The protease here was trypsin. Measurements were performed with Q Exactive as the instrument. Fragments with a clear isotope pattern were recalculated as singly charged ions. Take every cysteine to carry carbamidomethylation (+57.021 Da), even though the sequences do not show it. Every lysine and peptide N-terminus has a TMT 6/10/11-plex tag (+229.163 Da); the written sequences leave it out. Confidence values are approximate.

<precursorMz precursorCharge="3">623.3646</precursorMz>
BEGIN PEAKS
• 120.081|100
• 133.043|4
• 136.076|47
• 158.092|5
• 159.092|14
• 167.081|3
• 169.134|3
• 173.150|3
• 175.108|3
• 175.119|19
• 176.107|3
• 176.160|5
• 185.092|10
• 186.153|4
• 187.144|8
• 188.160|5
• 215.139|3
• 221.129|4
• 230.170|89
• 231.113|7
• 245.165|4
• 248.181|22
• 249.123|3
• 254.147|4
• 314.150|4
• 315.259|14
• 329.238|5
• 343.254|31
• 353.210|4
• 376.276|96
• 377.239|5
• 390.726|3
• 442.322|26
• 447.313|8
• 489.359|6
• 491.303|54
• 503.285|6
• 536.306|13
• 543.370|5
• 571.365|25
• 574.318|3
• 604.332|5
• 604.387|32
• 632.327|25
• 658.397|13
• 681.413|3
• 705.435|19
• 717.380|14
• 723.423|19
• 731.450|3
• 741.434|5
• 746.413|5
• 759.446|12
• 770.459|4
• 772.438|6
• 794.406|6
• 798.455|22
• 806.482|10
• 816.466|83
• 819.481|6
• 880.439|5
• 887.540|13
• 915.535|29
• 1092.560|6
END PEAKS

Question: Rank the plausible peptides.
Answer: IVESTGVFTTLDK
Match confidence: confident

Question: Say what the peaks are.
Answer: y1 376.276, y2 491.303, y3 604.387, y4 705.435, y5 806.482, b1 343.254, b2 442.322, b3 571.365, b4 658.397, b5 759.446, b6 816.466, b7 915.535, b5-H2O 741.434, b6-H2O 798.455, a1 315.259, a3 543.370, a5 731.450, a7 887.540, internal TL-CO 187.144, internal TL 215.139, internal FT-CO 221.129, internal FT-H2O 231.113, internal FT 249.123, F immonium 120.081, intact tag 230.170

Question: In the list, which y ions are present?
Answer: y1, y2, y3, y4 and y5.

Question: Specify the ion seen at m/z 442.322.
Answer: The ion at m/z 442.322 is b2, corresponding to the first 2 residues (IV), charge 1+.

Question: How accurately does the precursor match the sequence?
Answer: Compared with the calculated m/z (623.3642), the error amounts to +0.6 ppm.

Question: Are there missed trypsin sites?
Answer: Missed cleavages: none.